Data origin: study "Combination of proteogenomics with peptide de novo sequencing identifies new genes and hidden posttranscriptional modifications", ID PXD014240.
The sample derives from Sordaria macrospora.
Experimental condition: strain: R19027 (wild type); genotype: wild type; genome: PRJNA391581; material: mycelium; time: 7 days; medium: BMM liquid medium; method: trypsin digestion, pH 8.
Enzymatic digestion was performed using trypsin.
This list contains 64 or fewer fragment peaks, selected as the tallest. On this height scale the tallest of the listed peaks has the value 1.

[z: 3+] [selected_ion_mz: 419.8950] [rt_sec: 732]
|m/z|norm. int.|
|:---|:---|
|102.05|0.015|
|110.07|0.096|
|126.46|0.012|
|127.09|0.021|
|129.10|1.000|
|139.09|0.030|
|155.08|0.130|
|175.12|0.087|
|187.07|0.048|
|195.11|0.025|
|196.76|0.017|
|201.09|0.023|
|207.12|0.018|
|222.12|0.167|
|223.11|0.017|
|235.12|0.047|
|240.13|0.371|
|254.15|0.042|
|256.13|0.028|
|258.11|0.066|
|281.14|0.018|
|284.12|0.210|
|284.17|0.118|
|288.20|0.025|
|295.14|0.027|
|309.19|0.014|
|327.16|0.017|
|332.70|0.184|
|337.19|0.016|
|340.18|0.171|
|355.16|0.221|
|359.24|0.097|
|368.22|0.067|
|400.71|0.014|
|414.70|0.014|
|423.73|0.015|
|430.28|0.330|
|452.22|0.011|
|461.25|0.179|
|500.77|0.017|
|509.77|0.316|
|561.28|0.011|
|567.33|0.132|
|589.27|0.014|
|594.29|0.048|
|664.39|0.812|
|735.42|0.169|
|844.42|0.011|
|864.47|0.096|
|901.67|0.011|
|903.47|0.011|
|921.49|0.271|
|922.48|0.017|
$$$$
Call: [Gln->pyro-Glu]-QKPGEAPHAALR (0.99)
Precursor mass error: +0.5 ppm
Matched intensity: 78%
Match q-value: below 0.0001
Source protein: Translation initiation factor eIF2B subunit beta (SMACR_05527, A0A8S8ZTR9)
Marked peaks:
Imm-E	102.05
Imm-H	110.07
int PG-28	127.09
int PG	155.08
y1	175.12
int GE	187.07
int EA	201.09
int PH-28	207.12
b2-18	222.12
b2-17	223.11
int PH	235.12
b2	240.13
int GEA	258.11
int PGE	284.12
y5^2	284.17
y2	288.20
a3	309.19
y6^2	332.70
b3	337.19
y10^3	340.18
int PGEA	355.16
y3	359.24
y7^2	368.22
b8^2	414.70
y8-18^2	423.73
y4	430.28
y9^2	461.25
y10-18^2	500.77
y10^2	509.77
y5	567.33
int PGEAPH	589.27
b6	594.29
y6	664.39
y7	735.42
y8	864.47
y9	921.49